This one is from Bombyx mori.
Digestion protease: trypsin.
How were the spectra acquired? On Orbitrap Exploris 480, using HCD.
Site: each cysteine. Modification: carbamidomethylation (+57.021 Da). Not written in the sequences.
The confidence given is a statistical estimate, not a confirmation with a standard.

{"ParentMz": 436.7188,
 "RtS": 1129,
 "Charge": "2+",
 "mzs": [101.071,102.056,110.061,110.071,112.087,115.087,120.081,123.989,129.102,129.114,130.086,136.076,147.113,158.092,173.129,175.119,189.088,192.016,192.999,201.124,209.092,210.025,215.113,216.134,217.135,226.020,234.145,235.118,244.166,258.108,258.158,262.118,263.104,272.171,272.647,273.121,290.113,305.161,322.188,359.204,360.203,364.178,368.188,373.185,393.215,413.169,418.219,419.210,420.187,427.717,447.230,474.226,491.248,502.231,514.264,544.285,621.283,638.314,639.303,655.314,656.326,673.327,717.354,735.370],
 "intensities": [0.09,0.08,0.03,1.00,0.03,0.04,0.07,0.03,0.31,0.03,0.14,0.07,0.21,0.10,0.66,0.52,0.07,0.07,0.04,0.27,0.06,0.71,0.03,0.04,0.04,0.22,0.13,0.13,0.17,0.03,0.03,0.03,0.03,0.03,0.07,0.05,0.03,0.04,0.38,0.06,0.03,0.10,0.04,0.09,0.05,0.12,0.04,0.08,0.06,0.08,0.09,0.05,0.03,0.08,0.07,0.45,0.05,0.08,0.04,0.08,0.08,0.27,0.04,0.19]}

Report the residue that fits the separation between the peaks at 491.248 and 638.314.
With a residue mass of 147.068, phenylalanine (F) matches the gap of 147.066.

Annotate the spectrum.
147.113,y1 +K
234.145,y2 +S
491.248,y4 +QE
638.314,y5 +F
735.370,y6 +P
368.188,y6²⁺
235.118,b2 +HP
129.102,y1-H2O
130.086,y1-NH3
216.134,y2-H2O
474.226,y4-NH3
717.354,y6-H2O
364.178,b3-H2O
621.283,b5-H2O
427.717,p-H2O²⁺
373.185,PFQ internal
502.231,PFQE internal
101.071,immonium Q
102.056,immonium E
110.071,immonium H
120.081,immonium F

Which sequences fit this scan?
HPFQESK - 99%

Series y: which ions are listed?
y1, y2, y4, y5 and y6.

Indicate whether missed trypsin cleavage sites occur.
Zero.